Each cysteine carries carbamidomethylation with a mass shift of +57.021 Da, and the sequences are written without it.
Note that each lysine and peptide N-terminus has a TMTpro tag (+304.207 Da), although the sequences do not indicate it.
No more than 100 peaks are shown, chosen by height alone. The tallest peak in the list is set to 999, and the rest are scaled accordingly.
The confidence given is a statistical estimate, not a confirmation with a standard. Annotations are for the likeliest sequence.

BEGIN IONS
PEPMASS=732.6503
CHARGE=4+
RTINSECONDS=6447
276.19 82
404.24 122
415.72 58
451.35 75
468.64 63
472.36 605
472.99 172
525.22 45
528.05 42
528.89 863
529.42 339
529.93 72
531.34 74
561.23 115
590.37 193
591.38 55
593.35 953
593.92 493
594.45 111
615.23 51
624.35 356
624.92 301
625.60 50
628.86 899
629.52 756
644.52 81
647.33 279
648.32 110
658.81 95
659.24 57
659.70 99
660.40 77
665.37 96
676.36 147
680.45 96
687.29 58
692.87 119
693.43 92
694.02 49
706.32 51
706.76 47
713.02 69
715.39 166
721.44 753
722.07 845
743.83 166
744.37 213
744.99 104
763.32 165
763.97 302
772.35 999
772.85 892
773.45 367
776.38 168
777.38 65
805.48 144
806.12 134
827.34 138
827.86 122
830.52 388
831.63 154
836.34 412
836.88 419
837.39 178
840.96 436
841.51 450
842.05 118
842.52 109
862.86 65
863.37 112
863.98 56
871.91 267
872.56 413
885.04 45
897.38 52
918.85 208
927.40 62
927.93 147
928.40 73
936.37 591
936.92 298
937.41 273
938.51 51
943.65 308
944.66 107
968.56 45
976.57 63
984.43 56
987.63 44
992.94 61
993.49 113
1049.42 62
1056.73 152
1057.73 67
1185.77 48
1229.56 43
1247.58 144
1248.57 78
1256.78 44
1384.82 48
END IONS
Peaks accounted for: y2 at 276.19; y3 at 404.24; y8 2+ at 525.22; b2 at 531.34; y4 at 590.37; y4 isotope at 591.38; y10 2+ at 624.35; b3 at 644.52; y5 at 647.33; y5 isotope at 648.32; b4 at 715.39; y13 2+ at 743.83; y14 2+ at 772.35; y6 at 776.38; y6 isotope at 777.38; b13 2+ at 805.48; b5 at 830.52; b5 isotope at 831.63; y15 2+ at 836.88; b14 2+ at 840.96; y16 2+ at 871.91; y7 at 936.37; y17 2+ at 936.92; b6 at 943.65; b6 isotope at 944.66; b17-H2O 2+ at 987.63; y18 2+ at 992.94; b7 at 1056.73; b7 isotope at 1057.73; b8 at 1185.77; y10-H2O at 1229.56; y10 at 1247.58; y10 isotope at 1248.57; b9 at 1256.78; b10 at 1384.82
Assignment: LLLADLLEAQGPAAPTLCEGWQTR 0.90
PTMs: only the fixed ones | Elemental formula: C124[13C]7H212N32[15N]2O39S | Theoretical neutral mass: 2926.5547 Da | Error: +5.9 ppm | Matched intensity: 32% | Backbone bonds with an ion: 19 of 23 | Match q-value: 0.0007 | Protein match: Uncharacterized protein (KY5_2021, A0A291Q5P7) | Position in protein: 10-33 | Precursor neutral mass: 2926.572 Da | Order not shown by the fragments: L1-L2, P12-A13, P15-T16, T23-R24

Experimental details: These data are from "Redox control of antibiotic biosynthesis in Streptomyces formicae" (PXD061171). Species sampled: Streptomyces formicae. Sample conditions: material: whole-cell biomass; medium: SFM agar; time: 5 days growth. Peptides were generated by digestion with trypsin. Peptides were fragmented with CID and the spectra were recorded on Orbitrap Eclipse. Fragments were measured at unit resolution, so match them within 0.5 m/z.